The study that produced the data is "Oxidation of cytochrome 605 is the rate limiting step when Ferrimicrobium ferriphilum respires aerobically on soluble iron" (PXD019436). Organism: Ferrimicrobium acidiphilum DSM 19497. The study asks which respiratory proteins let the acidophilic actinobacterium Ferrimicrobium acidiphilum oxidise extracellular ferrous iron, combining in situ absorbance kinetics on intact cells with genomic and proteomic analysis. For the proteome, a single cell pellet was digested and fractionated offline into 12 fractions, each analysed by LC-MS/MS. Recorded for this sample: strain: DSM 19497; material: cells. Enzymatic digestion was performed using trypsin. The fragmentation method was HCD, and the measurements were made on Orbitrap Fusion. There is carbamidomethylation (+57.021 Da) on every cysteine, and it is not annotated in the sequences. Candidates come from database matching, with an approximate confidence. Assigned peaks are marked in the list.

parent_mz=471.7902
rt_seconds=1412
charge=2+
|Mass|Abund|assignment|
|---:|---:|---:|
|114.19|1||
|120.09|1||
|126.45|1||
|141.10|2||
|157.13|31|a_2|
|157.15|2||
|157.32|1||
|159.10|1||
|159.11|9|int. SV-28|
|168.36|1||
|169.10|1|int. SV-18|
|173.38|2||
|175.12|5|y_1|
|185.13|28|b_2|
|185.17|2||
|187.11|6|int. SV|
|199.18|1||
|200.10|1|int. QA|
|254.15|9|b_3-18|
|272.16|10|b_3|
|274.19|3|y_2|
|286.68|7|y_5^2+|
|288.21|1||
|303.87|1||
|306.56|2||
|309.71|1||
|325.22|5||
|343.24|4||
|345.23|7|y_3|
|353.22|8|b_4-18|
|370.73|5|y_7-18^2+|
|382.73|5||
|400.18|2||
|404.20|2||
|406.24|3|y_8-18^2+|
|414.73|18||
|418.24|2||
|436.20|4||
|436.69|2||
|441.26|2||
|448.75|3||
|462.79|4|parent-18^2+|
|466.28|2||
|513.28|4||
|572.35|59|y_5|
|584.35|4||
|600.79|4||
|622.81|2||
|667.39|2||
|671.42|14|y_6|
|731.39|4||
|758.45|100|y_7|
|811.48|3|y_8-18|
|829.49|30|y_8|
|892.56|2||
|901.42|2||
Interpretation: LASVVQAVR
P(correct): 99%
Calculated monoisotopic mass: 941.5658 Da
Precursor error: +0.0 ppm
Bond coverage: 7 of 8
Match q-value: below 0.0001
From protein: Uncharacterized protein (FEAC_17130, A0A0D8FTN6)
Organism: Ferrimicrobium acidiphilum
Stretches of unproven order: V5-Q6